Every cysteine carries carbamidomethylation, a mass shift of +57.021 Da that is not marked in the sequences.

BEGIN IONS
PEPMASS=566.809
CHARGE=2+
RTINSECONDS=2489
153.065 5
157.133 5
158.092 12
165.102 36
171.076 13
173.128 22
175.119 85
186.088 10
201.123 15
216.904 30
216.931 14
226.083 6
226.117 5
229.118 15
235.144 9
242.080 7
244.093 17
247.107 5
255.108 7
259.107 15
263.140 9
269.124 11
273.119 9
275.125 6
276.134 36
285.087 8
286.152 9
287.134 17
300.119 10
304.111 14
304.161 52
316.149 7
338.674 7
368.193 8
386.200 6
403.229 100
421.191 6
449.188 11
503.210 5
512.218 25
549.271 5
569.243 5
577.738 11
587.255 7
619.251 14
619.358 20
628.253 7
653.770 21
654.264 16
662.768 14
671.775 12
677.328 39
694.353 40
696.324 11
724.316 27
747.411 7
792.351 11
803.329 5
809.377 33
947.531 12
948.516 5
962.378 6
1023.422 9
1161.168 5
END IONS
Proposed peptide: GQSIQPFISR
Certainty: 0.99
Competing matches: nothing close
Modified residues: none
Calculated monoisotopic mass: 1131.6037 Da
Protein match: Collagen type IV alpha 5 chain (COL4A5, A0A3Q1M0M2)
Residues: 1560-1569
Precursor neutral mass: 1131.603 Da
What each peak is: y1 = 175.119 | y5 = 619.358 | y6 = 747.411 | y8 = 947.531 | b2 = 186.088 | b3 = 273.119 | b4 = 386.200 | b3-H2O = 255.108 | b4-H2O = 368.193 | a2 = 158.092
Another precursor seems to contribute: FQSSHHPSDMTSLDQYVER, charge 4, m/z 566.76; its peaks: b2 = 276.134 | y2 = 304.161 | y3 = 403.229 | b5 = 587.255 | y5 = 694.353 | b6 = 724.316 | y6 = 809.377 | b9 = 1023.422

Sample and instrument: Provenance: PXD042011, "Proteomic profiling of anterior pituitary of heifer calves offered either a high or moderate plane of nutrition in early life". The specimen is from Bos taurus. Experimental condition: material: anterior pituitary; treatment: high plane of nutrition; time: 21 weeks of age. The digesting enzyme was trypsin. The spectra come from Q Exactive HF, and fragmentation was by HCD.